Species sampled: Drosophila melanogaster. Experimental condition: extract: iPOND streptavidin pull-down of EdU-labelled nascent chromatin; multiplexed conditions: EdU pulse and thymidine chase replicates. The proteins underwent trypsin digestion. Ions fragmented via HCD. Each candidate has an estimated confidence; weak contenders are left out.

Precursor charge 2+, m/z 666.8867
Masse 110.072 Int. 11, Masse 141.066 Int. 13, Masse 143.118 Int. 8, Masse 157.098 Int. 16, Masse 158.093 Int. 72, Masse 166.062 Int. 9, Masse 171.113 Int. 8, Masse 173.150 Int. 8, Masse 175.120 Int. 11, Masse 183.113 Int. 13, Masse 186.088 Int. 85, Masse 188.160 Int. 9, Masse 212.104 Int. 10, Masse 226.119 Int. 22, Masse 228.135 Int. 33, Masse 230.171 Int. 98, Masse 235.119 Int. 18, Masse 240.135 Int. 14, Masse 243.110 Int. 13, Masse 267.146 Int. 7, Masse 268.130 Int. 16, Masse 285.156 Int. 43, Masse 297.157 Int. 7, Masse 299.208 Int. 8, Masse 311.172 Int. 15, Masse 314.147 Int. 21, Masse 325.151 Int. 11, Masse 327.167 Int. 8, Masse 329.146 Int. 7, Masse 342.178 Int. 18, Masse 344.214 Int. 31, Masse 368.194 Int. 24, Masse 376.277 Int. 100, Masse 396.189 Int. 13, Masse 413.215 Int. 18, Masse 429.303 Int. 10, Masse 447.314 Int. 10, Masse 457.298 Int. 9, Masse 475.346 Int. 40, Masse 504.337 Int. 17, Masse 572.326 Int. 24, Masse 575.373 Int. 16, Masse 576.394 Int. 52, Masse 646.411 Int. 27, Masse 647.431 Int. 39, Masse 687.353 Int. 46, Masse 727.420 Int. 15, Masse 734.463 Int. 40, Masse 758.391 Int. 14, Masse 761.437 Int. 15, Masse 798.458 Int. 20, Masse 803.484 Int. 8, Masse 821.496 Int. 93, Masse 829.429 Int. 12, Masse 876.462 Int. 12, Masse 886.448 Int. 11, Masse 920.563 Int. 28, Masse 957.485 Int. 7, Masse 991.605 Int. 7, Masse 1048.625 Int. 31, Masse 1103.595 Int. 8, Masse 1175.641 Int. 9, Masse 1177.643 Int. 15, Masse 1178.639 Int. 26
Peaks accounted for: 376.277: y1; 475.346: y2; 576.394: y3; 647.431: y4; 734.463: y5; 821.496: y6; 920.563: y7; 991.605: y8; 1048.625: y9; 186.088: b2; 285.156: b3; 342.178: b4; 413.215: b5; 803.484: y6-H2O; 267.146: b3-H2O; 268.130: b3-NH3; 325.151: b4-NH3; 396.189: b5-NH3; 158.093: a2; 143.118: internal AV-CO; 157.098: internal VG; 171.113: internal AV; 228.135: internal AVG; 230.171: tag ion
Peptide matches:
1. NAVGAVSSATVK(+229.16) - secure
PTMs: a TMT 6/10/11-plex tag on K12 | Chemical formula: C54[13C]4H102N15[15N]O19 | Calculated monoisotopic mass: 1331.7612 Da | Mass error: -1.7 ppm | Share of listed intensity explained: 60% | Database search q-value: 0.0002 | From protein: Mitochondrial import receptor subunit TOM22 homolog (mge, Q9VZL1) | Residues: 69-80 | Taxon: Drosophila melanogaster | Residues the ladder does not order: N1-A2